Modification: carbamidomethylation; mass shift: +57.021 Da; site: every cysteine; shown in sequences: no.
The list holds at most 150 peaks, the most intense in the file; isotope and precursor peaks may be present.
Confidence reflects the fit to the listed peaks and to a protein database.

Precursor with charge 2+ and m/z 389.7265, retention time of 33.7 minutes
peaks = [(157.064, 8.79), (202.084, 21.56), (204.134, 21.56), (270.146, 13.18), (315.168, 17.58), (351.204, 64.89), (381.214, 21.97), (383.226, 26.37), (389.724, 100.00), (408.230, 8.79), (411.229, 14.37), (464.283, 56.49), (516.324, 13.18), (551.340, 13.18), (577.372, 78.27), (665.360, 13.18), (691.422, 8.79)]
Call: SNILFGK
How sure: 99%
Chemical formula: C36H59N9O10 | Mass error: -0.1 ppm | Share of listed intensity explained: 61% | Bond coverage: 5 of 6 | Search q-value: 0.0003 | Protein: ATP-binding cassette sub-family C member 4 (Abcc4, E9Q236) | Protein positions: 491-497 | Neutral mass: 777.438 Da
Assignments: {"204.134": "y2", "351.204": "y3", "464.283": "y4", "577.372": "y5", "691.422": "y6", "202.084": "b2", "315.168": "b3", "411.229": "b4-NH3", "381.214": "precursor-NH3²⁺"}

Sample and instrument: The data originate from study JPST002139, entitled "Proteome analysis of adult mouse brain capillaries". The material is from Mus musculus. Experimental condition: time: adult. enzyme=trypsin. Spectrometer: TripleTOF 5600.